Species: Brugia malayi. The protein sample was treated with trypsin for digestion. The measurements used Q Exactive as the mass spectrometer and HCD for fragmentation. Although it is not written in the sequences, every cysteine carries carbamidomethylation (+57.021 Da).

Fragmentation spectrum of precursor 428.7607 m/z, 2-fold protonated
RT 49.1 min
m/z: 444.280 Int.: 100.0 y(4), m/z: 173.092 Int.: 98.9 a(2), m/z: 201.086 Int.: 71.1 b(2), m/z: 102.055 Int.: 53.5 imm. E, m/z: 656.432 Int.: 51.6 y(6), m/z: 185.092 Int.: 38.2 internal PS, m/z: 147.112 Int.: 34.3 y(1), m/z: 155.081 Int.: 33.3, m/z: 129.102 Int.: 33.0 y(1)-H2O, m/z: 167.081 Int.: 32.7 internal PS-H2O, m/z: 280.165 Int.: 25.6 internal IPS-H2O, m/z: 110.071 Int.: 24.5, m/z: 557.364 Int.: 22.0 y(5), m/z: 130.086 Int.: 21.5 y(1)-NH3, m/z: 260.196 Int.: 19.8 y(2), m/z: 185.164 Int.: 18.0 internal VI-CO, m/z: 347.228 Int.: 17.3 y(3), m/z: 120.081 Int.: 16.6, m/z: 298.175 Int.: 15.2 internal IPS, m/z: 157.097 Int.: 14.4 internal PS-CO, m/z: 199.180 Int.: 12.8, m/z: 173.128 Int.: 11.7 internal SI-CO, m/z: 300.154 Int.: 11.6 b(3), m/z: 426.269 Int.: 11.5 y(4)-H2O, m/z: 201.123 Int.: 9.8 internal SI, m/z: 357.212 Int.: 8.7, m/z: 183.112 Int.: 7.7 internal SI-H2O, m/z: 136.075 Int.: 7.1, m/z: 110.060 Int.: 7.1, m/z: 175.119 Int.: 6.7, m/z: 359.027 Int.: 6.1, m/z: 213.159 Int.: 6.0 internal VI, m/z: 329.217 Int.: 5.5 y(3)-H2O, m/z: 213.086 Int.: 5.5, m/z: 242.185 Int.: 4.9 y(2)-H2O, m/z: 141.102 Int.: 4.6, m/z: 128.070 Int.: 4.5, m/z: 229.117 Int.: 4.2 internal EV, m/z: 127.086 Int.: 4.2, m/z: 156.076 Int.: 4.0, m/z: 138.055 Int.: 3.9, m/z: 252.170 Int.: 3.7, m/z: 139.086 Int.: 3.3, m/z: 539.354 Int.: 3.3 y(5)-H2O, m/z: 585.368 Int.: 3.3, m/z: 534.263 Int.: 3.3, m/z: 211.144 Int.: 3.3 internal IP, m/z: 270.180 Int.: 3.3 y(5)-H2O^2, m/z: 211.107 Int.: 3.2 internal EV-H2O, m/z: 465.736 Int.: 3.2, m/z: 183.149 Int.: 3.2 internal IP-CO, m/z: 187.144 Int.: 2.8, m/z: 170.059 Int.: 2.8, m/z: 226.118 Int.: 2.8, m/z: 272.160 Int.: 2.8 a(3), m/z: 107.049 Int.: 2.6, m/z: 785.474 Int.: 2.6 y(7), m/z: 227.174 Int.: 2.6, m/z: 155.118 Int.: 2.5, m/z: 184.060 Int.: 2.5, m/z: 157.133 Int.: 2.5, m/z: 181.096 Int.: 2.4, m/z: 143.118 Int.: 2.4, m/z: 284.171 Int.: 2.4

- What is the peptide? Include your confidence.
  #1 AEVIPSIK, 0.99

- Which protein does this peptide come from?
  Calcium-transporting ATPase (bma-sca-1, A0A0I9R347), residues 607 to 614.